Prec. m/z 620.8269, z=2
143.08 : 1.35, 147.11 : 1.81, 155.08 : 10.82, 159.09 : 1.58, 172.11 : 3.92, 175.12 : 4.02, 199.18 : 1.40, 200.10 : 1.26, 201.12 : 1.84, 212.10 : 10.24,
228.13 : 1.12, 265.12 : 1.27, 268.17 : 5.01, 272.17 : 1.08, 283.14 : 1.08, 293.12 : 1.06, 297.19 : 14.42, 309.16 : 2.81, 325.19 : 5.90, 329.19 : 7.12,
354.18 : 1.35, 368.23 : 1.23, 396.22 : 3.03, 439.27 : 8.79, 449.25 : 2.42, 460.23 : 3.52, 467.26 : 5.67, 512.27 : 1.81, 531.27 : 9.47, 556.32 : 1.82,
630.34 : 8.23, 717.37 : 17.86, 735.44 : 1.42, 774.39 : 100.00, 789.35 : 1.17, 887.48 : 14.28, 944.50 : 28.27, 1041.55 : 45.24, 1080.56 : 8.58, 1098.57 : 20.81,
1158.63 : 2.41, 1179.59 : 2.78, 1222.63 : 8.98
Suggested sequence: AAGPGLGSVAMGPR
P(correct): 99%
Runners-up: none in contention
PTMs: none; Formula: C52H89N17O16S; Monoisotopic mass: 1239.6394 Da; Matched intensity: 87%; Cleavages seen: 12 of 13; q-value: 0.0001; Neutral mass: 1239.639 Da
Fragment annotation:
175.12 y1
272.17 y2
329.19 y3
460.23 y4
531.27 y5
630.34 y6
717.37 y7
774.39 y8
887.48 y9
944.50 y10
1041.55 y11
1098.57 y12
143.08 b2
200.10 b3
354.18 b5
467.26 b6
512.27 y11-H2O(2+)
1080.56 y12-H2O
449.25 b6-H2O
172.11 a3
439.27 a6
155.08 GP internal
212.10 GPG internal
228.13 GLG internal
268.17 PGL internal
283.14 AGPG internal
325.19 GPGL internal

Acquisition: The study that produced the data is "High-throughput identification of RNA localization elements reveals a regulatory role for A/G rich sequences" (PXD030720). The analysed material came from Mus musculus. Recorded for this sample: material: RNA pull-down eluate from differentiated neuronal cell lysate; extract: desthiobiotinylated RNA affinity purification. Protein digestion was performed with trypsin. Recorded on Q Exactive HF. Multiply charged fragments may be listed at their singly charged m/z, since the data were charge-deconvoluted.